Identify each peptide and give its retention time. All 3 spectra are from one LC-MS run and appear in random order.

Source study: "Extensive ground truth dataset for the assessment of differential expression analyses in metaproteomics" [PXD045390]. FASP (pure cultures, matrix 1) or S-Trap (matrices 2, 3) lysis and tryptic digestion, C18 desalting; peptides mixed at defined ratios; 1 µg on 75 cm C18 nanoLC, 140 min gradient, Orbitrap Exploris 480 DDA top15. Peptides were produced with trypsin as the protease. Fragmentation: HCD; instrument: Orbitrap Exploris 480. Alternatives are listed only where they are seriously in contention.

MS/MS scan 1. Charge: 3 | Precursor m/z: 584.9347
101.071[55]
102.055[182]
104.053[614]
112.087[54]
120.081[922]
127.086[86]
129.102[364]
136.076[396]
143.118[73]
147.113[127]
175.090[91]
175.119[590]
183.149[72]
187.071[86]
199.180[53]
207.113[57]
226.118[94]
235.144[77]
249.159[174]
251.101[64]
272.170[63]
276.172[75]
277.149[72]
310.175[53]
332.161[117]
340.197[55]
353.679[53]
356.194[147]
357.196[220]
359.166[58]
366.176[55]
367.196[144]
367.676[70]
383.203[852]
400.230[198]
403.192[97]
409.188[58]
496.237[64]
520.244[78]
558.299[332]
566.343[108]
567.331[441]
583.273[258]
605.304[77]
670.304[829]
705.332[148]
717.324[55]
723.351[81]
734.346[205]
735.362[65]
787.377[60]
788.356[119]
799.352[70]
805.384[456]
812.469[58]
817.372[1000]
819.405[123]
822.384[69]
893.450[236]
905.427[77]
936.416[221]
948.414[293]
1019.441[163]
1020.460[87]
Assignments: 102.055 Imm-E | 104.053 Imm-M | 120.081 Imm-F | 129.102 y1-H2O+ | 136.076 Imm-Y | 147.113 y1+ | 187.071 int GE | 276.172 b2+ | 310.175 y2+ | 359.166 b7-NH3++ | 367.196 y3+ | 367.676 b7++ | 403.192 b8++ | 409.188 y7++ | 496.237 y4+ | 583.273 y5+ | 605.304 b6+ | 670.304 y6+ | 717.324 b7-NH3+ | 734.346 b7+ | 787.377 b8-H2O+ | 788.356 b8-NH3+ | 799.352 y7-H2O+ | 805.384 b8+ | 817.372 y7+ | 936.416 b9+ | 948.414 y8+ | 1019.441 y9+
ID: FKASNGEAMFSSEGYK
Estimated confidence: firm
RT (min): 59.5

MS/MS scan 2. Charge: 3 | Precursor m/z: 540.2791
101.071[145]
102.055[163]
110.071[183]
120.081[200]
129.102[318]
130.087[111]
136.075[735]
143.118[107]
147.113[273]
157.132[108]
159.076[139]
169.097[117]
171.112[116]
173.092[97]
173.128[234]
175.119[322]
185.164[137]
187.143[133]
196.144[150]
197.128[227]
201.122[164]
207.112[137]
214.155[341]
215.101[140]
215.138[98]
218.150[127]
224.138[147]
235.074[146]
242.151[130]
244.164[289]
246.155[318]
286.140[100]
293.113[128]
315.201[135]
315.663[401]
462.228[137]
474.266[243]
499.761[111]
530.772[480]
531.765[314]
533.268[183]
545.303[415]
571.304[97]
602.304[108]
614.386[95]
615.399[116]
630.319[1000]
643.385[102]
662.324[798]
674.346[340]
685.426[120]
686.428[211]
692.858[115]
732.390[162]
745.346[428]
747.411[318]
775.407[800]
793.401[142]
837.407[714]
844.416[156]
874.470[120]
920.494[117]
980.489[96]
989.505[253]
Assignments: 102.055 Imm-E | 120.081 Imm-F | 175.119 y1+ | 246.155 y2+ | 315.663 y6++ | 462.228 y4+ | 533.268 y5+ | 630.319 y6+ | 662.324 b6+ | 745.346 y7+ | 747.411 a7+ | 775.407 b7+ | 844.416 y8+ | 874.470 b8+ | 989.505 b9+
ID: RFTEAGIVDPATDAR
Estimated confidence: firm
Probably co-isolated: QLYEAALDR/2 at m/z 539.78, with 242.151 b2+ | 474.266 y4+ | 545.303 y5+ | 674.346 y6+ | 837.407 y7+
RT (min): 63.3

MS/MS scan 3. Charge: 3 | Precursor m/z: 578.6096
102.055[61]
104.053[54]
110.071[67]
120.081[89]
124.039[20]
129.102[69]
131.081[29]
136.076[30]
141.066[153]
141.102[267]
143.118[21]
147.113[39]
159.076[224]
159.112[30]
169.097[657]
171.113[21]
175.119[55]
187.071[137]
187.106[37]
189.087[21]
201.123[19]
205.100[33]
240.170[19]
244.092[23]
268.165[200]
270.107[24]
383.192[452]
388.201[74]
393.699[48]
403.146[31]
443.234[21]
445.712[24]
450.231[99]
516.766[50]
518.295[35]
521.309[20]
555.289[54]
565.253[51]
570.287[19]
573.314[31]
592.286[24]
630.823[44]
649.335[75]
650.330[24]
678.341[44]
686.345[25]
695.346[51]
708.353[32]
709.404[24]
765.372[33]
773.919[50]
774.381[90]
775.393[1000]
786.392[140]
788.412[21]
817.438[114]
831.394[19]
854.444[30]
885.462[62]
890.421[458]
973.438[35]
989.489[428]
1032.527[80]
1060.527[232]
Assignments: 102.055 Imm-E | 104.053 Imm-M | 110.071 Imm-H | 120.081 Imm-F | 159.076 a2+ | 175.119 y1+ | 187.071 b2+ | 244.092 b3+ | 393.699 y6++ | 403.146 int GTED | 443.234 y7++ | 516.766 y8++ | 518.295 y4+ | 573.314 y9++ | 630.823 y10++ | 649.335 y5+ | 686.345 y11-H2O++ | 695.346 y11++ | 765.372 y13-H2O++ | 774.381 y13++ | 786.392 y6+ | 885.462 y7+ | 1032.527 y8+
ID: GEGTEDIFVHMETLR
Estimated confidence: firm
RT (min): 92.8